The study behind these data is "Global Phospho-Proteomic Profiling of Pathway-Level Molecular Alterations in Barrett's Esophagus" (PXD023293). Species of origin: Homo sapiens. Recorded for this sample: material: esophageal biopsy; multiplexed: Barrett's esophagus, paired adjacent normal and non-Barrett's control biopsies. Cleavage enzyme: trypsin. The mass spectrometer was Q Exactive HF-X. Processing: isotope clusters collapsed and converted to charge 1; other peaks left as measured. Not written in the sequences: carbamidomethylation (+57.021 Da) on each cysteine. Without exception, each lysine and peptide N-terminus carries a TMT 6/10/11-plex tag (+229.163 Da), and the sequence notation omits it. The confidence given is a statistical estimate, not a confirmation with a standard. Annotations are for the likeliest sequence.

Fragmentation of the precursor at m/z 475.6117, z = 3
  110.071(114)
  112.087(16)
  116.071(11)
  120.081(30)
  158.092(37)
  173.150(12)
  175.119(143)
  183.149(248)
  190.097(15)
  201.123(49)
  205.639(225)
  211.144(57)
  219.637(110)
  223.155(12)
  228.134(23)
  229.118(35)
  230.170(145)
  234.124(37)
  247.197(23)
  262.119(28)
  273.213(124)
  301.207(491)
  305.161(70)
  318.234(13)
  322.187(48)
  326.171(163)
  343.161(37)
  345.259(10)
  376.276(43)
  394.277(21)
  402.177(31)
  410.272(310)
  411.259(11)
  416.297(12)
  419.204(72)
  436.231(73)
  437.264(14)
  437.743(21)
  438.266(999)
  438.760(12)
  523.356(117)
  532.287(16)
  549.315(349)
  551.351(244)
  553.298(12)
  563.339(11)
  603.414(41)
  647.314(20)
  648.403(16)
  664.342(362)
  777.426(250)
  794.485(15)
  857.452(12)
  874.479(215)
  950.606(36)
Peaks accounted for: 110.071 [Imm-H], 112.087 [Imm-R-NH3], 120.081 [Imm-F], 158.092 [y1-NH3], 175.119 [y1], 183.149 [LP-CO internal], 201.123 [LD-CO internal], 211.144 [LP internal], 219.637 [b2++], 228.134 [IN internal], 229.118 [LD internal], 230.170 [cleaved tag], 234.124 [NF-CO internal], 262.119 [NF internal], 273.213 [a1], 301.207 [b1], 305.161 [y2-NH3], 322.187 [y2], 326.171 [PLD internal], 343.161 [DIN internal], 410.272 [a2], 419.204 [y3-NH3], 436.231 [y3], 437.743 [y7++], 438.266 [b2], 438.760 [b6++], 523.356 [a3], 532.287 [y4-NH3], 549.315 [y4], 551.351 [b3], 553.298 [PLDIN internal], 647.314 [y5-NH3], 648.403 [b4], 664.342 [y5], 777.426 [y6], 857.452 [y7-NH3], 874.479 [y7]
Peptide: AHLPLDINFR (99%)
PTMs: only the fixed ones
Formula: C63[13C]4H106N17[15N]O16
Calculated mass: 1423.8139 Da
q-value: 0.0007
Protein: Laminin subunit alpha-4 (LAMA4, Q16363)
Taxon: Homo sapiens
Measured neutral mass: 1423.813 Da
Order not fixed by the main ion series: none